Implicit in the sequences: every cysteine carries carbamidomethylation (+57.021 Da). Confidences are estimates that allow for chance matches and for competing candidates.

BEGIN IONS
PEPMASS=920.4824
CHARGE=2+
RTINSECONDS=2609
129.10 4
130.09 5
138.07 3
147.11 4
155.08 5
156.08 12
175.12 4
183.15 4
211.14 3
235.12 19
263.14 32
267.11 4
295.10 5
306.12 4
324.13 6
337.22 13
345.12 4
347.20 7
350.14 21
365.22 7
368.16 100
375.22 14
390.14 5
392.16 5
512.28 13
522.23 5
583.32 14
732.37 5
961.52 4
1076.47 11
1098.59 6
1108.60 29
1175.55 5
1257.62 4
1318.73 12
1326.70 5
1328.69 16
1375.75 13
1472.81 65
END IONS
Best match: TEHPGPLPETVVAHLDK
Confidence in the match: 99%
Mods: none
Precursor mass error: -1.3 ppm
Explained intensity: 73%
Bond coverage: 8 of 16
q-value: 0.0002
Protein match: S-adenosylmethionine decarboxylase proenzyme (speD, P0A7F7)
Location: 95-111
Precursor neutral mass: 1838.950 Da
Peak labels:
b3: 368.16
y14: 1472.81
y10: 1108.60
b3-H2O: 350.14
HP internal: 235.12
b13: 1328.69
y5: 583.32
y3: 375.22
y4: 512.28
y13: 1375.75
y12: 1318.73
PGPL internal: 365.22
PG internal: 155.08
y1-NH3: 130.09
b7: 732.37
b5: 522.23
y1: 147.11
y1-H2O: 129.10
PL-CO internal: 183.15
EH internal: 267.11
PL internal: 211.14

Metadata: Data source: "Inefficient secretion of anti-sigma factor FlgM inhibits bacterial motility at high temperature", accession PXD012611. The sample was obtained from Escherichia coli. Sample details: run type: fraction series; material: cells; pool: peptides of all growth temperatures (37°C and 42°C); extract: high pH reversed-phase peptide fraction. Cleavage enzyme: trypsin. Recorded on Q Exactive.